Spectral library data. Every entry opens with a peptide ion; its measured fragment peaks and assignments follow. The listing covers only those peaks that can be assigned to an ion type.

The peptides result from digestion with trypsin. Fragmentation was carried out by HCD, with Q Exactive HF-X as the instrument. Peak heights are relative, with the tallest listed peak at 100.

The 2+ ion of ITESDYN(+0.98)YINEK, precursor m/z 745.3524
102.0568 15 immonium E
129.1042 31 y1-18
130.0880 12 y1-17
136.0777 28 immonium Y
147.1148 37 y1
187.1466 100 a2
197.1311 74 b2-18
215.1422 78 b2
258.1490 10 y2-18
276.1562 19 y2
326.1751 40 b3-18
357.1803 17 INE internal
373.1744 13 y3-17
390.2032 64 y3
391.1996 12 y6^2
433.1619 12 TESD internal
503.2902 36 y4
666.3555 40 y5
781.3835 59 y6
944.4506 46 y7
1059.4796 30 y8
1146.5129 76 y9
1257.5496 15 y10-18
1258.5304 10 y10-17
1275.5557 51 y10
1376.6039 26 y11
ID confidence: confident

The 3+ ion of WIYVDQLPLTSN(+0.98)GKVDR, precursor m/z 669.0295
101.0726 7 immonium Q
136.0774 20 immonium Y
159.0937 24 immonium W
175.1216 12 y1
183.1517 8 LP-28 internal
187.1469 5 LT-28 internal
211.1473 5 LP internal
215.1421 4 LT internal
235.1472 13 YV-28 internal
242.1533 4 QL internal
244.0962 19 DQ internal
263.1424 10 YV internal
272.1792 100 a2
277.1590 4 IY internal
300.1746 32 b2
343.1650 14 VDQ internal
357.1807 9 DQL internal
378.1685 5 YVD internal
439.2281 4 y8^2
456.2526 5 VDQL internal
463.2414 9 b3
506.2301 11 YVDQ internal
535.2930 5 y10-18^2
544.2971 31 y10^2
574.3441 20 y5
600.8387 6 y11^2
656.3610 5 y12-17^2
689.3674 11 y6
771.9220 5 y14^2
776.3957 13 y7
853.4548 15 y15^2
877.4485 17 y8
990.5278 7 y9
1087.5881 77 y10
1200.6754 4 y11
ID confidence: confident